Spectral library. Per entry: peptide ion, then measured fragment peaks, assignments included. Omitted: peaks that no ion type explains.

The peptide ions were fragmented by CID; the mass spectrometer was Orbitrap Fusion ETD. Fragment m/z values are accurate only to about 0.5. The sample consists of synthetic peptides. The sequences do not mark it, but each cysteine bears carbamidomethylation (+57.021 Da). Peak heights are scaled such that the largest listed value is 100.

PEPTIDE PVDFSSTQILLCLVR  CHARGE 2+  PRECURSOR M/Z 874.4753
312.04 23 b3
547.27 94 y4
660.33 91 y5
716.42 24 b7-H2O
773.43 100 y6
844.38 23 b8-H2O
862.42 24 b8
865.16 100 p-H2O++
886.53 49 y7
975.45 41 b9
1014.53 47 y8
1088.50 45 b10
1115.58 43 y9
1201.59 52 b11
1202.58 82 y10
1289.71 51 y11
1436.76 24 y12
1551.80 29 y13
1573.75 27 b14
Certainty: 99%

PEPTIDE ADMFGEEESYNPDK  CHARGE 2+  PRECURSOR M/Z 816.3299
359.17 39 y3
473.18 26 y4
633.30 20 b6-H2O
636.24 11 y5
651.27 19 b6
705.30 12 y6-H2O
723.32 79 y6
724.31 22 y6 isotope
780.22 19 b7
807.03 100 p-H2O++
852.35 22 y7
909.30 22 b8
981.33 36 y8
1159.36 18 b10
1167.38 59 y10
1168.44 22 y10 isotope
1273.38 36 b11
1274.50 13 b11 isotope
1314.42 17 y11
Certainty: 99%